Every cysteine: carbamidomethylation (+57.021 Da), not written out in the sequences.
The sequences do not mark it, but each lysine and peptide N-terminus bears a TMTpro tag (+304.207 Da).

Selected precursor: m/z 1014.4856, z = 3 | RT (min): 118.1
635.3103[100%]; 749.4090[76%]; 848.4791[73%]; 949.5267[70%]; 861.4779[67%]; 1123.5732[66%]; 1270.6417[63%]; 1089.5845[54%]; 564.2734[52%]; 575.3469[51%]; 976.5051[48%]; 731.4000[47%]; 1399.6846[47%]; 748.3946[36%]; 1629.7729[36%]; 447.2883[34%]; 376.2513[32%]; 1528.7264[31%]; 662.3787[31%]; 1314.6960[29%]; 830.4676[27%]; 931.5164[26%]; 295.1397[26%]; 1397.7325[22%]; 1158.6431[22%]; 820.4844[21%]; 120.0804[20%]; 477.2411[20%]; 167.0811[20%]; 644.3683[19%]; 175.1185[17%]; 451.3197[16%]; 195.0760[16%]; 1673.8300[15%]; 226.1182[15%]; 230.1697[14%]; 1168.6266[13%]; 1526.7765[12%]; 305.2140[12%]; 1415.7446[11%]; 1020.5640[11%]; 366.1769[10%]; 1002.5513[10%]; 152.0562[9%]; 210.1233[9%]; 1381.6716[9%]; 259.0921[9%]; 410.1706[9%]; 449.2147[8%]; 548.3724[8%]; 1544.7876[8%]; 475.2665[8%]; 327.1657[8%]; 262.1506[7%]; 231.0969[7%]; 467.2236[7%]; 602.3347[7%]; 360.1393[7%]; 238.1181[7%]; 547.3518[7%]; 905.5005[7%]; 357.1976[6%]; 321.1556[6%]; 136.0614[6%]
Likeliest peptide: AAQSSVTAS(+79.97)PQTEEFFDLIASSQSR (confidence 99%)
PTMs: phosphorylation on S9
Theoretical neutral mass: 3040.4351 Da
Share of listed intensity explained: 84%
Cleavages seen: 21 of 24
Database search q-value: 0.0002
Protein: G-protein-signaling modulator 1 (Gpsm1, Q6IR34)
Location: 535-559
Taxon: Mus musculus
Order taken from the database: S9-Q11, S22-Q23
Interpreted peaks: [(120.0804, "immonium F"), (175.1185, "y1"), (226.1182, "int PQ"), (231.0969, "int TE"), (259.0921, "int EE"), (262.1506, "y2"), (305.2140, "intact tag"), (327.1657, "int PQT"), (360.1393, "int TEE"), (376.2513, "b1"), (410.1706, "int FFD"), (447.2883, "b2"), (477.2411, "y4"), (547.3518, "a3"), (564.2734, "y5"), (575.3469, "b3"), (635.3103, "y6"), (644.3683, "b4-H2O"), (662.3787, "b4"), (731.4000, "b5-H2O"), (748.3946, "y7"), (749.4090, "b5"), (820.4844, "a6"), (830.4676, "b6-H2O"), (848.4791, "b6"), (861.4779, "y8"), (931.5164, "b7-H2O"), (949.5267, "b7"), (976.5051, "y9"), (1002.5513, "b8-H2O"), (1020.5640, "b8"), (1089.5845, "b9-H3PO4"), (1123.5732, "y10"), (1270.6417, "y11"), (1314.6960, "b11-H3PO4"), (1381.6716, "y12-H2O"), (1399.6846, "y12"), (1415.7446, "b12-H3PO4"), (1528.7264, "y13"), (1544.7876, "b13-H3PO4"), (1629.7729, "y14"), (1673.8300, "b14-H3PO4")]

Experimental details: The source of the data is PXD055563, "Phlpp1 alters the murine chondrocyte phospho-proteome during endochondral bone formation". The sample originates from Mus musculus. Sample details: material: chondrocytes; extract: phosphopeptide enriched (Fe-NTA); fraction: 06. Proteolytic enzyme: trypsin. These spectra were measured on Orbitrap Fusion Lumos.